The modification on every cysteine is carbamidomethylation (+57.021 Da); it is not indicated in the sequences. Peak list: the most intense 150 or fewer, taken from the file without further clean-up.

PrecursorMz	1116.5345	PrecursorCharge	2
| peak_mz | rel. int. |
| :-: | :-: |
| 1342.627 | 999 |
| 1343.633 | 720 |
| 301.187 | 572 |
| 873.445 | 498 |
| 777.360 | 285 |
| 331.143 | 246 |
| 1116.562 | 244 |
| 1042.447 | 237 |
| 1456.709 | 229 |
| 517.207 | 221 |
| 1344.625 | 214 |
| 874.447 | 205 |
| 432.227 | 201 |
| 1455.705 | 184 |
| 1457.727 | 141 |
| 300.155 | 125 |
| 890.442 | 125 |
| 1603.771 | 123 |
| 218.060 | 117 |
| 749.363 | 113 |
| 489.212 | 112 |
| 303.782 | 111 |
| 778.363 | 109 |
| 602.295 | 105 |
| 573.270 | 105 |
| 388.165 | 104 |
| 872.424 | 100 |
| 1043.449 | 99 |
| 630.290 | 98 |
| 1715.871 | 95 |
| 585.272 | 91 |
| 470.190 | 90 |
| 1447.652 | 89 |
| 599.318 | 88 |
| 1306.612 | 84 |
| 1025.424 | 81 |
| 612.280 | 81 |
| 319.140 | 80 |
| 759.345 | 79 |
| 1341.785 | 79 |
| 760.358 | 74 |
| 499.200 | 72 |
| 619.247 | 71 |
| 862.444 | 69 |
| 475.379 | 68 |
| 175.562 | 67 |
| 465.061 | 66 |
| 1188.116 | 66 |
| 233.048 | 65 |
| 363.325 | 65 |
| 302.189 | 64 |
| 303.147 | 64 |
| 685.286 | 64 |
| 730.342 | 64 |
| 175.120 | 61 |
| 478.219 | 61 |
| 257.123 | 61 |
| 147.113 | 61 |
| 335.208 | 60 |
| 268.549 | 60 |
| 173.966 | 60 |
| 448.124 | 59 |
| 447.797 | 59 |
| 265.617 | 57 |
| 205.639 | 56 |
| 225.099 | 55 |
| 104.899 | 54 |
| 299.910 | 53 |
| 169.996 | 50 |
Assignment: CGLGELFLPENEPGSSIMPGK
Estimated probability: 0.99
Elemental formula: C97H154N24O32S2 | Calculated monoisotopic mass: 2231.0602 Da | Error: -2.6 ppm | Cleavages seen: 11 of 20 | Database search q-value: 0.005 | Residues whose order the peaks leave open: C1-G2, P9-E12, P13-I17, P19-G20
Fragment ions: 147.11 y1; 218.06 b2; 300.16 int LGE; 301.19 y3; 302.19 y3 iso1; 303.15 a3; 331.14 b3; 388.17 b4; 432.23 y4; 470.19 int PENE; 489.21 a5; 499.20 b5-H2O; 517.21 b5; 573.27 int PGSSIM; 602.30 a6; 612.28 b6-H2O; 630.29 b6; 749.36 a7; 759.35 b7-H2O; 777.36 b7; 778.36 b7 iso1; 862.44 a8; 873.45 y9; 874.45 y9 iso1; 890.44 b8; 1342.63 y13; 1343.63 y13 iso1; 1344.63 y13 iso2; 1455.71 y14; 1456.71 y14 iso1; 1715.87 y16

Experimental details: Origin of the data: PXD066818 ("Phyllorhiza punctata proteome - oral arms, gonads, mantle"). For digestion, trypsin was used. The spectra were recorded on Q Exactive HF.